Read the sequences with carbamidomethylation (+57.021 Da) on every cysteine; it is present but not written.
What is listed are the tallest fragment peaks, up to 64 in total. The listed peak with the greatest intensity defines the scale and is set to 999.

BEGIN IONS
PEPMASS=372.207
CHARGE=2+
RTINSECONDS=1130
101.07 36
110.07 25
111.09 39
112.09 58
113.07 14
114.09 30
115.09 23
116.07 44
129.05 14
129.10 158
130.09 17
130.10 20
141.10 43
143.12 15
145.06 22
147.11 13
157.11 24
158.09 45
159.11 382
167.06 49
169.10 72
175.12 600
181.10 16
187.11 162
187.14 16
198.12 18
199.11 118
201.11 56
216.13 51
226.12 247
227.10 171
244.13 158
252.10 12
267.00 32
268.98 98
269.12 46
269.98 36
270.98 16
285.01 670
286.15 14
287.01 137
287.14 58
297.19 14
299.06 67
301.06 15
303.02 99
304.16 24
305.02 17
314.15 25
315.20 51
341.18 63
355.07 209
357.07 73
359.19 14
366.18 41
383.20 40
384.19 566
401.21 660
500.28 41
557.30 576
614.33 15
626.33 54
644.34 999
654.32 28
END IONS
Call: VSGVPER, probability 0.60 or VGSVPER, probability 0.15
The peaks leave doubt about the order of one residue pair.
Interpreted peaks, assuming the first:
imm R-NH3: 112.09
internal SG: 145.06
y1-H2O+: 157.11
y1-NH3+: 158.09
a2+: 159.11
b2-H2O+: 169.10
y1+: 175.12
b2+: 187.11
internal PE-CO: 199.11
a3+: 216.13
b3-H2O+: 226.12
internal PE: 227.10
b3+: 244.13
y2-H2O+: 286.15
y2-NH3+: 287.14
y2+: 304.16
internal SGVP: 341.18
y3-H2O+: 383.20
y3-NH3+: 384.19
y3+: 401.21
y4+: 500.28
y5+: 557.30
y6-H2O+: 626.33
y6+: 644.34

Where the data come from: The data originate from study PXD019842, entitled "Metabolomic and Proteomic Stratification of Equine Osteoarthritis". Sample source (organism): Equus caballus. Sample conditions: material: synovial fluid; extract: native (no depletion). Digested with trypsin. The mass spectrometer used for acquisition was Q Exactive.